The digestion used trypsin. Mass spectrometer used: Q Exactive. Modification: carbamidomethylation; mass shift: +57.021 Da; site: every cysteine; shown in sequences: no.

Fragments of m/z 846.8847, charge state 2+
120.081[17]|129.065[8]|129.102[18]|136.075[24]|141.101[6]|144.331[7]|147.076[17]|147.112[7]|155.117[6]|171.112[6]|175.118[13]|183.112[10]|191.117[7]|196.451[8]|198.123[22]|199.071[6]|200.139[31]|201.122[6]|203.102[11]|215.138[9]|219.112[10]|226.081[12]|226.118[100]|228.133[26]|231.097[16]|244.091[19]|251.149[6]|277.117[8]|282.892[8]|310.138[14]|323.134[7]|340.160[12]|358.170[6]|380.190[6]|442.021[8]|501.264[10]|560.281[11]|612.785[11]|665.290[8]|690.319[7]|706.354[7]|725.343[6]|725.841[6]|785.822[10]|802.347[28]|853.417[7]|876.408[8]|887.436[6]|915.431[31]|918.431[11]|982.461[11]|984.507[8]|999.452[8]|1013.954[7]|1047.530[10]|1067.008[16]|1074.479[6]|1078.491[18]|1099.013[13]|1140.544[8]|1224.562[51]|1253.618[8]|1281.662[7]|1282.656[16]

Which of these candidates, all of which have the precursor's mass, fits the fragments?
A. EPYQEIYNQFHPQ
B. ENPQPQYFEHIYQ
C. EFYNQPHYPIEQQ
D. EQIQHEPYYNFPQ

Option: B; peptide: ENPQPQYFEHIYQ.

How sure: 0.99
Ion assignments:
* 147.076 = y1
* 310.138 = y2
* 560.281 = y4
* 999.452 = y7
* 1224.562 = y9
* 612.785 = y9++
* 725.343 = y11++
* 244.091 = b2
* 129.065 = y1-H2O
* 226.081 = b2-H2O
* 323.134 = b3-H2O
* 340.160 = internal-NPQ
* 380.190 = internal-EHI
* 665.290 = internal-PQYFE
* 802.347 = internal-PQYFEH
* 120.081 = F immonium
* 136.075 = Y immonium
* 725.841 = y11++ isotope